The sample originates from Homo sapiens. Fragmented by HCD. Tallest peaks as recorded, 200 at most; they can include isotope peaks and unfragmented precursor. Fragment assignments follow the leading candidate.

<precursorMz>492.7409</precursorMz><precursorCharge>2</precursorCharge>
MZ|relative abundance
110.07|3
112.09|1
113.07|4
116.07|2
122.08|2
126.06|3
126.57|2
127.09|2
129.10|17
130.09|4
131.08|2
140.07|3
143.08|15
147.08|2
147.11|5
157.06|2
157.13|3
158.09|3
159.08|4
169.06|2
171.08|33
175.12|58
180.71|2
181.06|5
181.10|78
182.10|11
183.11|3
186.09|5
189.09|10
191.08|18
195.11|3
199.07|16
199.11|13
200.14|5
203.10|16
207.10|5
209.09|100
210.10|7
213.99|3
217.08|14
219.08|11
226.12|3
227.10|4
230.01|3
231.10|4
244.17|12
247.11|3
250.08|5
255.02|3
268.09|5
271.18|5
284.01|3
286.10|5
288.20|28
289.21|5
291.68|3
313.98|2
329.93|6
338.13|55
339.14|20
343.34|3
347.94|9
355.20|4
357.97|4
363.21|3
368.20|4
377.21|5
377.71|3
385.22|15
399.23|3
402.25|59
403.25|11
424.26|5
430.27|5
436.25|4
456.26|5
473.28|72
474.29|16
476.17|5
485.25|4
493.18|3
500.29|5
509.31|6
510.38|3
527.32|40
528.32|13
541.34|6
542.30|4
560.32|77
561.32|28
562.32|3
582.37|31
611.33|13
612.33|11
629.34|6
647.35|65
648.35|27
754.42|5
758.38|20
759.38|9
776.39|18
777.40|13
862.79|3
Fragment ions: b2 (209.09), a2 (181.10), y5 (560.32), y4 (473.28), y6 (647.35), y3 (402.25), y1 (175.12), b3 (338.13), y2 (288.20), y5 M+1 (561.32), y6 M+1 (648.35), b3 M+1 (339.14), y7-H2O (758.38), y7 (776.39), b2-H2O (191.08), y4 M+1 (474.29), int(ES-H2O) (199.07), y3-NH3 (385.22), int(ES) (217.08), int(PE-CO) (199.11), y7 M+1 (777.40), y3 M+1 (403.25), a2 M+1 (182.10), int(ES-CO) (189.09), y7-H2O M+1 (759.38), b2 M+1 (210.10), y6-H2O (629.34), y4-NH3 (456.26), y2-NH3 (271.18), y2 M+1 (289.21), int(AN) (186.09), int(PE) (227.10), y5-H2O (542.30), int(SA) (159.08), y1-NH3 (158.09), int(SA-CO) (131.08), immonium R-NH3 (112.09)
Suggested sequence: [Gln->pyro-Glu]-QPESSANIR (near certain)
Mass error: +0.0 ppm
Matched intensity: 68%
From protein: Fc receptor-like protein 2 (FCRL2, Q96LA5)
Protein positions: 482-490
Taxon: Homo sapiens
Neutral mass: 983.467 Da
Order not shown by the fragments: Q1-P2